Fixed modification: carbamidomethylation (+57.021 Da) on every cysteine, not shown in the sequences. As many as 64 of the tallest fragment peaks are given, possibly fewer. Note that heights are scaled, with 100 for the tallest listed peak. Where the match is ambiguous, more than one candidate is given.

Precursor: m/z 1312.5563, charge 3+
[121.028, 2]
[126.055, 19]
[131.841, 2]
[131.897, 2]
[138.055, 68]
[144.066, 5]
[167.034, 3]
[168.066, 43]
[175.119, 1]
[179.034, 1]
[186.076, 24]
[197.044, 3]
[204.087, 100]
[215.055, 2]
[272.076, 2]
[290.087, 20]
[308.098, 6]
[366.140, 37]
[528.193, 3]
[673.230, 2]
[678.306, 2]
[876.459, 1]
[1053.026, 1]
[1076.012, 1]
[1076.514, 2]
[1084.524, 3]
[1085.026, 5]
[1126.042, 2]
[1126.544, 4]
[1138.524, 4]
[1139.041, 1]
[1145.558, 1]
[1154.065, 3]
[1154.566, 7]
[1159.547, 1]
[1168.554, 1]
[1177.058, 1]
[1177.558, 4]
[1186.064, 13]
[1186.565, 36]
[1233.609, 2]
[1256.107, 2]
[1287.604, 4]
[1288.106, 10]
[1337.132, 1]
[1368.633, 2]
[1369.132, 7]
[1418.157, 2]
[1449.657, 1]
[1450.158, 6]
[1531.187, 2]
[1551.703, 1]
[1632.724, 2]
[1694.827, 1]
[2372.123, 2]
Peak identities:
- 175.119: y1
- 1145.558: y11
- 876.459: b9
- 1138.524: b11
- 138.055: ox HexNAc fragment
- 144.066: ox HexNAc fragment
- 168.066: ox HexNAc-2H2O
- 186.076: ox HexNAc-H2O
- 204.087: ox HexNAc
- 290.087: ox NeuGc-H2O
- 308.098: ox NeuGc
- 366.140: ox HexHexNAc
- 528.193: ox Hex2HexNAc
- 1084.524: Y0++
- 1186.064: Y1++
- 1287.604: Y2++
- 1368.633: Y3++
- 1449.657: Y4++
- 1085.026: Y0++ 13C
- 1186.565: Y1++ 13C
- 1288.106: Y2++ 13C
- 1369.132: Y3++ 13C
Suggested sequence: YKGTAGNALM[+15.9949]DGASQLVGEN[+1767.6191]R
Estimated confidence: 90%
PTMs: oxidation on M10 and an N-glycan of composition HexNAc4Hex4NeuGc1 on N20
Chemical formula: C156H255N33O82S
Monoisotopic mass: 3934.6519 Da
Error: -1.2 ppm
Bonds covered: 4 of 20
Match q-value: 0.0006
Protein match: Fibrinogen beta chain (Fgb, Q8K0E8)
Species: Mus musculus
Order not fixed by the main ion series: Y1-L9, G12-N20

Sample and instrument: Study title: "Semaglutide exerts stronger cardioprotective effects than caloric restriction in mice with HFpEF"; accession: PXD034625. Sample source (organism): Mus musculus. Sample details: material: blood plasma. Enzyme: trypsin. Fragmentation | HCD.